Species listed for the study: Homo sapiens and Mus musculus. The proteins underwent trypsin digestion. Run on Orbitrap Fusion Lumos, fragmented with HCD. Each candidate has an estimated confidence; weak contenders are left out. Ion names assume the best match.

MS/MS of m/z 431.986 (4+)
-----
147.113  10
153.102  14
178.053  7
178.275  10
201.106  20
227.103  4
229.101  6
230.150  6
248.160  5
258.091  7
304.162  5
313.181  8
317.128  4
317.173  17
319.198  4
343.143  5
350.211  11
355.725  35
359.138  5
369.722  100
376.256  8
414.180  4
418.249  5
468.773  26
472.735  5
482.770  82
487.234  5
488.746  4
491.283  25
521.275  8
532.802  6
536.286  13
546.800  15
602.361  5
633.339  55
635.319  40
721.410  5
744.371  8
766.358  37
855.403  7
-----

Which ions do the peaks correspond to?
y1 at 147.113 | y3 at 376.256 | y4 at 536.286 | y5 at 633.339 | y5++ at 317.173 | b6++ at 313.181 | b7++ at 369.722 | b8++ at 418.249 | b9++ at 482.770 | b10++ at 546.800 | y6-NH3 at 744.371 | b7-NH3 at 721.410 | int PE at 227.103 | int TK at 230.150 | int PC(cam) at 258.091 | int PC(cam)T at 359.138 | int PC(cam)TK at 487.234

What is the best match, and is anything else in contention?
1. RPARGSLPEQPC(cam)TKK, probability 0.98